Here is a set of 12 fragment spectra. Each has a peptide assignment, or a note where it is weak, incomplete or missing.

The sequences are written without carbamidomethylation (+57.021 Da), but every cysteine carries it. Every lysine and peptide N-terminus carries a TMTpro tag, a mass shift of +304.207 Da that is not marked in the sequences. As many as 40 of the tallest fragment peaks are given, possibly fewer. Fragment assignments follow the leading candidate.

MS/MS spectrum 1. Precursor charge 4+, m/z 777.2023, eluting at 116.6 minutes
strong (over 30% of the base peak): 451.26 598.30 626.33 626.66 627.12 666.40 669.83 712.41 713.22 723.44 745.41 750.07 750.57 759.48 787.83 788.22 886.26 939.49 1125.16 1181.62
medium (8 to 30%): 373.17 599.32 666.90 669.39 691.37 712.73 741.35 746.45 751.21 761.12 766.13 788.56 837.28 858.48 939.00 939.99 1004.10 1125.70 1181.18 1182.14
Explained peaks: [(745.41, "y3"), (451.26, "y1"), (598.30, "y2"), (1181.62, "b15 2+"), (939.49, "b11 2+"), (666.40, "b9 2+"), (858.48, "y4"), (746.45, "y3 M+1"), (788.56, "b4"), (599.32, "y2 M+1"), (373.17, "y3 2+")]
Putative peptide: LQLETEIEALKEELLFM[Oxidation]K
Estimated confidence: 90%
Mods: oxidation on M17 | Theoretical neutral mass: 3104.7865 Da | Precursor mass error: -2.0 ppm | Cleavages seen: 7 of 17 | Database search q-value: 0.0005 | Protein match: Keratin, type I cytoskeletal 18 (KRT18, P05783) | Residues whose order the peaks leave open: L1-E4, T5-A9, L10-K11, E12-L14

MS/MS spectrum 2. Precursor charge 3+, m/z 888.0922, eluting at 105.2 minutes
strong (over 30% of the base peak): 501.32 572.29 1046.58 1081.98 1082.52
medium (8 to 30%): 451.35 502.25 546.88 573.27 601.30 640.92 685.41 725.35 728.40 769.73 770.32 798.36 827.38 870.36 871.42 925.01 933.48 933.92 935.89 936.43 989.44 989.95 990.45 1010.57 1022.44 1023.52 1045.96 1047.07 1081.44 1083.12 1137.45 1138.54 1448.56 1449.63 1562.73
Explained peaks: [(1081.98, "b16 2+"), (501.32, "y4"), (572.29, "y5"), (685.41, "y6"), (502.25, "y4 M+1"), (989.95, "b14 2+"), (573.27, "y5 M+1"), (1045.96, "b15 2+"), (1022.44, "b5"), (1137.45, "b6"), (925.01, "b13 2+"), (1023.52, "b5 M+1"), (1449.63, "b9 M+1"), (1448.56, "b9"), (728.40, "b3")]
Putative peptide: MEYFFDPDVLTEGELAPNDR
Estimated confidence: 90%
Mods: only the fixed ones | Theoretical neutral mass: 2661.2593 Da | Precursor mass error: -1.7 ppm | Cleavages seen: 8 of 19 | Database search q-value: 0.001 | Protein match: Terminal uridylyltransferase 7 (TUT7, Q5VYS8) | Residues whose order the peaks leave open: M1-Y3, P7-V9, L10-G13, P17-R20

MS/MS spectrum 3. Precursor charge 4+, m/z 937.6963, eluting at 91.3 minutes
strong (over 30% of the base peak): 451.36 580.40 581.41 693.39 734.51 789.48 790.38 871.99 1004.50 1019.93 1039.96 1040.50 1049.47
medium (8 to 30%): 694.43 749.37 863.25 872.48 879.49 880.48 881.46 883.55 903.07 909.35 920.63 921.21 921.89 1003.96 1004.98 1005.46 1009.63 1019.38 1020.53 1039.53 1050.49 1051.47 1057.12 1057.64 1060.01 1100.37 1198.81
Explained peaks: [(580.40, "y2"), (789.48, "b5"), (451.36, "y1"), (693.39, "y3"), (1049.47, "b7"), (1039.96, "b15 2+"), (581.41, "y2 M+1"), (790.38, "b5 M+1"), (879.49, "y4"), (1003.96, "b14 2+"), (1050.49, "b7 M+1"), (749.37, "b10 2+"), (880.48, "y4 M+1"), (921.21, "y12 2+"), (694.43, "y3 M+1")]
Putative peptide: SNPSVFLCQCSCYVAEDQQYQWLEK
Estimated confidence: 90%
Mods: only the fixed ones | Theoretical neutral mass: 3746.7664 Da | Precursor mass error: -2.8 ppm | Cleavages seen: 10 of 24 | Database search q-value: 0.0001 | Protein match: Proteasome assembly chaperone 1 (PSMG1, O95456) | Residues whose order the peaks leave open: S1-V5, F6-L7, C8-C10, S11-Y13, E16-Q21

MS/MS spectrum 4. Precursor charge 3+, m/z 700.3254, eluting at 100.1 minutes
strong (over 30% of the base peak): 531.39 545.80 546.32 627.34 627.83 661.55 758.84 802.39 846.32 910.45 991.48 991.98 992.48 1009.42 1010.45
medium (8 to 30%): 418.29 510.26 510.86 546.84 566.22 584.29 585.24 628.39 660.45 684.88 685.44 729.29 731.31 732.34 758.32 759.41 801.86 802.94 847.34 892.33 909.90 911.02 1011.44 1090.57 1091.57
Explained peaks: [(545.80, "b7 2+"), (627.34, "b8 2+"), (758.84, "b10 2+"), (846.32, "y7"), (1009.42, "y8"), (531.39, "b2"), (991.48, "b14 2+"), (1090.57, "b7"), (847.34, "y7 M+1"), (660.45, "b3"), (801.86, "b11 2+"), (1091.57, "b7 M+1"), (418.29, "b1"), (584.29, "y5"), (731.31, "y6"), (684.88, "b9 2+"), (566.22, "y5-H2O"), (909.90, "b13 2+")]
Putative peptide: IIEEDDAYDFSTDYV
Estimated confidence: 99%
Mods: only the fixed ones | Theoretical neutral mass: 2097.9591 Da | Precursor mass error: -2.3 ppm | Cleavages seen: 10 of 14 | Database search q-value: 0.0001 | Protein match: Guanine nucleotide-binding protein-like 3 (GNL3, Q9BVP2) | Residues whose order the peaks leave open: E4-A7, T12-D13

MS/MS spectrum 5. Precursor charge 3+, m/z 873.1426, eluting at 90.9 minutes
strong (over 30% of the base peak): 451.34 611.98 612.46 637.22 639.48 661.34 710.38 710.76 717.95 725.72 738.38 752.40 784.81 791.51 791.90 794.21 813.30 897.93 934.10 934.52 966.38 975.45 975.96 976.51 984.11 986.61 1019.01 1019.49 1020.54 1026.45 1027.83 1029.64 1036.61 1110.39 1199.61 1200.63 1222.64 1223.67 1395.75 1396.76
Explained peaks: [(1199.61, "b7"), (1396.76, "b9 M+1"), (1395.75, "b9"), (611.98, "y8 2+"), (1222.64, "y8"), (1036.61, "b6"), (791.90, "y11 2+"), (1223.67, "y8 M+1"), (986.61, "y14 2+"), (710.38, "y10 2+"), (1200.63, "b7 M+1"), (451.34, "y1"), (661.34, "y9 2+")]
Putative peptide: IIDINYYPVPEACLSNK
Estimated confidence: 90%
Mods: only the fixed ones | Theoretical neutral mass: 2616.4119 Da | Precursor mass error: -2.2 ppm | Cleavages seen: 6 of 16 | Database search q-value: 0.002 | Protein match: Ribonucleoside-diphosphate reductase large subunit (RRM1, P23921) | Residues whose order the peaks leave open: I1-D3, I4-Y6, P10-N16

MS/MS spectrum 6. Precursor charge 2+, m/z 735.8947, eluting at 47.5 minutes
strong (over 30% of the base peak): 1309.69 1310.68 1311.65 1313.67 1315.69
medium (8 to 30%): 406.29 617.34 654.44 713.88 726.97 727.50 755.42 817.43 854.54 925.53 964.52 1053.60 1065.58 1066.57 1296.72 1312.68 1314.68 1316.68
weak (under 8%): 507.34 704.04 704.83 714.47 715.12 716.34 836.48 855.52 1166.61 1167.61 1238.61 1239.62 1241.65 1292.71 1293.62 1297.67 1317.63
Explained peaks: [(1065.58, "y9"), (726.97, "p-H2O 2+"), (1296.72, "b9"), (854.54, "b5"), (925.53, "b6"), (964.52, "y8"), (817.43, "y7"), (406.29, "b1"), (617.34, "y5"), (1053.60, "b7"), (755.42, "b4"), (1066.57, "y9 M+1"), (654.44, "b3"), (1297.67, "b9 M+1"), (836.48, "b5-H2O"), (716.34, "y6"), (507.34, "b2"), (855.52, "b5 M+1")]
Putative peptide: TTFTVAQNER
Estimated confidence: 99%
Mods: only the fixed ones | Theoretical neutral mass: 1469.7799 Da | Precursor mass error: -3.4 ppm | Cleavages seen: 8 of 9 | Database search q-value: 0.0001 | Residues whose order the peaks leave open: N8-E9

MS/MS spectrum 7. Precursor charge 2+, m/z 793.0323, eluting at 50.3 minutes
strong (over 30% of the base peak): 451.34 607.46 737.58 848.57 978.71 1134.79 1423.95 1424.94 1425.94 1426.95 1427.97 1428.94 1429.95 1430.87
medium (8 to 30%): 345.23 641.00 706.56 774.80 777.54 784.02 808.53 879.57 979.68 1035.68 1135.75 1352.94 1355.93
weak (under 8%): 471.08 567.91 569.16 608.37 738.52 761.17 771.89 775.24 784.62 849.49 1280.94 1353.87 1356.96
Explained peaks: [(978.71, "b4"), (1134.79, "b6"), (607.46, "y3"), (451.34, "y1"), (737.58, "b1"), (848.57, "y6"), (879.57, "b3"), (706.56, "y4"), (1135.75, "b6 M+1"), (808.53, "b2"), (1035.68, "b5"), (777.54, "y5"), (979.68, "b4 M+1"), (784.02, "p-H2O 2+"), (608.37, "y3 M+1"), (738.52, "b1 M+1"), (849.49, "y6 M+1"), (567.91, "b6 2+")]
Putative peptide: KAAVGVK
Estimated confidence: 99%
Mods: only the fixed ones | Theoretical neutral mass: 1584.0544 Da | Precursor mass error: -2.8 ppm | Cleavages seen: 6 of 6 | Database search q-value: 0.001 | Protein match: Large ribosomal subunit protein uL4 (RPL4, P36578) | Residues whose order the peaks leave open: none

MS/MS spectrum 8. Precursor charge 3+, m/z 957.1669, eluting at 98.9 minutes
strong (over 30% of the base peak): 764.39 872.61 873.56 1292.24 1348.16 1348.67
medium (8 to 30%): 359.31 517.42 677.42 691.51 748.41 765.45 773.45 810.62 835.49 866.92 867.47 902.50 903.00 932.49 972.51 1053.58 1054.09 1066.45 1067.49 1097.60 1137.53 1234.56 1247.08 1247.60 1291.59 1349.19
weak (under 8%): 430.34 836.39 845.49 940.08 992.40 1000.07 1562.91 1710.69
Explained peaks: [(872.61, "b7"), (1348.16, "b25 2+"), (873.56, "b7 M+1"), (764.39, "y7"), (1053.58, "b19 2+"), (1066.45, "y10"), (835.49, "y8"), (1291.59, "b24 2+"), (1137.53, "y11"), (810.62, "b14 2+"), (773.45, "b6"), (902.50, "b16 2+"), (866.92, "b15 2+"), (677.42, "y6"), (359.31, "y3"), (765.45, "y7 M+1"), (1067.49, "y10 M+1"), (517.42, "y5"), (1562.91, "b13"), (836.39, "y8 M+1"), (430.34, "y4")]
Putative peptide: AGAVVAVPTDTLYGLACAASCSAALR
Estimated confidence: 90%
Mods: only the fixed ones | Theoretical neutral mass: 2868.4798 Da | Precursor mass error: -0.3 ppm | Cleavages seen: 14 of 25 | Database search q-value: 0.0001 | Protein match: Threonylcarbamoyl-AMP synthase (YRDC, Q86U90) | Residues whose order the peaks leave open: A1-A6, P8-Y13, C17-A18

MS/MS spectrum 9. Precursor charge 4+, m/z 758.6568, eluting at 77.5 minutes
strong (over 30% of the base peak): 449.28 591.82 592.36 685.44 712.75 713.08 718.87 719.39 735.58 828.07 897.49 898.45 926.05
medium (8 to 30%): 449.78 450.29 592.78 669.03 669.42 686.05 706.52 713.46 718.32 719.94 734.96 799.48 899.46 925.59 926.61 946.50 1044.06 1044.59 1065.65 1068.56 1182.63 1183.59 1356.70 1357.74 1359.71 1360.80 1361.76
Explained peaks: [(897.49, "y8"), (591.82, "y11 2+"), (449.28, "y8 2+"), (685.44, "b13 2+ or y6-H2O"), (946.50, "b8"), (718.32, "y14 2+"), (925.59, "b18 2+"), (734.96, "b14 2+"), (1068.56, "y10-NH3 or b21 2+"), (1361.76, "y13-NH3"), (1360.80, "y13-H2O"), (1182.63, "y11")]
Putative peptide: AVQGGGATPVVGAVQGPVPGMPPMTQAPR
Estimated confidence: 60%

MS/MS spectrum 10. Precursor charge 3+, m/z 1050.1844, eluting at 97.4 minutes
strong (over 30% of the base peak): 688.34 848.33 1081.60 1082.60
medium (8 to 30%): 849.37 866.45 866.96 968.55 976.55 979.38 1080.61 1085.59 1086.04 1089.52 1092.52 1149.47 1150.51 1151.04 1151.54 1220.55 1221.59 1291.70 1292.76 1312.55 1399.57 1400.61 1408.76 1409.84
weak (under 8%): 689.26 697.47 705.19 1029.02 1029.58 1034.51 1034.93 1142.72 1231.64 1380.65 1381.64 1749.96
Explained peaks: [(1081.60, "b6"), (848.33, "y7"), (1082.60, "b6 M+1"), (688.34, "y6"), (979.38, "y8"), (1149.47, "y10"), (849.37, "y7 M+1"), (1291.70, "b8"), (1399.57, "y12"), (968.55, "b5"), (1086.04, "b18 2+"), (1151.04, "b19 2+"), (866.45, "b14-H2O 2+"), (1092.52, "y9"), (1150.51, "y10 M+1"), (1292.76, "b8 M+1"), (1312.55, "y11"), (1400.61, "y12 M+1"), (1029.02, "b17 2+"), (689.26, "y6 M+1"), (1034.93, "y20 2+"), (1749.96, "b14")]
Putative peptide: YNLCIIPIGGGTSVSYGLMCPADETR
Estimated confidence: 90%
Mods: only the fixed ones | Theoretical neutral mass: 3147.5364 Da | Precursor mass error: -1.6 ppm | Cleavages seen: 10 of 25 | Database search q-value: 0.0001 | Protein match: Alkyldihydroxyacetonephosphate synthase, peroxisomal (AGPS, O00116) | Residues whose order the peaks leave open: Y1-I5, P7-I8, G9-V14, P21-R26

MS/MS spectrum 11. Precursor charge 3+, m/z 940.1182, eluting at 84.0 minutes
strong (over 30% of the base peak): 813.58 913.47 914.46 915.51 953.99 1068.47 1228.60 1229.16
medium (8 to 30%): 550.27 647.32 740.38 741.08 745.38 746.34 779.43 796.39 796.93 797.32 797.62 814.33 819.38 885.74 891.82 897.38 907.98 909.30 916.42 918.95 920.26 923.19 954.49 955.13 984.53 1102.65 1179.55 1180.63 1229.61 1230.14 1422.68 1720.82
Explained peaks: [(913.47, "y9"), (1228.60, "b21 2+"), (745.38, "y7"), (796.39, "b12 2+"), (1179.55, "b8"), (1180.63, "b8 M+1"), (746.34, "y7 M+1"), (984.53, "y10")]
Putative peptide: ESLESEAELEGLQDAPAGPQVSEE
Estimated confidence: 60%

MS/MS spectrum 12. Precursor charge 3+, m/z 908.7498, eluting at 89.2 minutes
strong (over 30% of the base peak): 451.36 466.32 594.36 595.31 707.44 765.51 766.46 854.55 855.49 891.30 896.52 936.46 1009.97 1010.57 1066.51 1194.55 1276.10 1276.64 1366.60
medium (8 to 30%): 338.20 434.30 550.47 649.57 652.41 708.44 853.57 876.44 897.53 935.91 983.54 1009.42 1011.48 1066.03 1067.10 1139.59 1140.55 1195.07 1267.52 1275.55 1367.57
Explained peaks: [(594.36, "y4"), (765.51, "b4"), (466.32, "y3"), (854.55, "y6"), (707.44, "y5"), (1010.57, "b6"), (595.31, "y4 M+1"), (766.46, "b4 M+1"), (896.52, "b5"), (1009.42, "b14 2+"), (1139.59, "b7"), (1066.03, "b15 2+"), (652.41, "b3"), (708.44, "y5 M+1"), (1140.55, "b7 M+1"), (935.91, "b13 2+"), (983.54, "y7"), (1011.48, "b6 M+1"), (338.20, "y2"), (1275.55, "b18 2+"), (434.30, "b1")]
Putative peptide: EFAIMNEDQDDEEFLQQYR
Estimated confidence: 99%
Mods: only the fixed ones | Theoretical neutral mass: 2723.2346 Da | Precursor mass error: -2.6 ppm | Cleavages seen: 13 of 18 | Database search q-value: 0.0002 | Protein match: Phosducin-like protein (PDCL, Q13371) | Residues whose order the peaks leave open: F2-A3, D8-E12

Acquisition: Derived from Homo sapiens. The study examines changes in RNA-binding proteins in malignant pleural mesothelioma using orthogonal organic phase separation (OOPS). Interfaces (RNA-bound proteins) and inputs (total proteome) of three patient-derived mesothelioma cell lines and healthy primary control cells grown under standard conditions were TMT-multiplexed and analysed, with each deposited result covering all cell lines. OOPS (AGPC phase partition) interfaces and inputs solubilised in RapiGest, reduced, alkylated, trypsin digested, TMTpro labelled, high-pH reverse-phase fractionated; nano-LC C18 on Orbitrap Eclipse, DDA with TMT MS2/MS3. Sample details: material: cultured cells; mixed conditions: mesothelioma patient-derived cell lines 7T, 8T, 13T and healthy primary control cells. Digested with trypsin. Peptides were fragmented with CID. The fragment scans are low resolution (about ±0.5 m/z).